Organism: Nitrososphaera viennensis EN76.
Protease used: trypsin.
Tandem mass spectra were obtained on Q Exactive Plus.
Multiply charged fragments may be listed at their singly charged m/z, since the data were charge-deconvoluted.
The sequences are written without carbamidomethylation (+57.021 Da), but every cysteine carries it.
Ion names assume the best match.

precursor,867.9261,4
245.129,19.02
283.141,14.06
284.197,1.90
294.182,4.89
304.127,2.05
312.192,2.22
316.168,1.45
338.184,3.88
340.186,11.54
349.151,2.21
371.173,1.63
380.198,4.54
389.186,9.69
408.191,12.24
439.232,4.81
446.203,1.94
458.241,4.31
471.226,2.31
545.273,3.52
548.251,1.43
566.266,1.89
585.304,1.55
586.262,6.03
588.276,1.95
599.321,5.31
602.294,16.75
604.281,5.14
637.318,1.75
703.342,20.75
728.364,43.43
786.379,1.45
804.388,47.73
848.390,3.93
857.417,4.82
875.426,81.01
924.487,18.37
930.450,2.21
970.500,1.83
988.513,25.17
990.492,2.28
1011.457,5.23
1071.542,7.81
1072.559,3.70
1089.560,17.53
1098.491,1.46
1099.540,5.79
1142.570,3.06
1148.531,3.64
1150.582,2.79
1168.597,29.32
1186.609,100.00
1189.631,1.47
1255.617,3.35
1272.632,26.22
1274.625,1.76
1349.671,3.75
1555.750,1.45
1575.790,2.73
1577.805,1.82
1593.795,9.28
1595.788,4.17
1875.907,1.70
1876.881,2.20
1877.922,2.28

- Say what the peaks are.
  int. PF = 245.129, int. PGQ = 283.141, int. PTI-H2O = 294.182, int. PTI = 312.192, int. APF = 316.168, y2 = 338.184, int. PLE = 340.186, int. FNS = 349.151, b3-H2O = 371.173, b3 = 389.186, int. PFY = 408.191, y3 = 439.232, int. FNSP = 446.203, int. PVFN = 458.241, int. EMPL = 471.226, int. PVFNS = 545.273, y10-NH3++ = 585.304, b5 = 599.321, y4 = 602.294, y5 = 703.342, b6 = 728.364, y6-H2O = 786.379, y6 = 804.388, y7-H2O = 857.417, y7 = 875.426, b8 = 924.487, y8-H2O = 970.500, y8 = 988.513, y9 = 1089.560, y10-H2O = 1168.597, y10 = 1186.609, b11-NH3 = 1255.617, b11 = 1272.632, y11 = 1349.671, y13-H2O = 1575.790, y13 = 1593.795, b17 = 1875.907

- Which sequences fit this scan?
  KEMPLEPVFNSPGQYSAPFYPTIATTYTYR
Estimated probability: 0.99
Other candidates: none found

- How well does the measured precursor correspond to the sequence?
  Expected m/z 867.9260; deviation +0.1 ppm.

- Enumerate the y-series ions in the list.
  y2, y3, y4, y5, y6, y7, y8, y9, y10, y11 and y13.

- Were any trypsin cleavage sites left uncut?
  1, C-terminal to K1.

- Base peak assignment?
  The ion observed at m/z 1186.609 is y10. It represents the last 10 residues (PTIATTYTYR), charge 1+.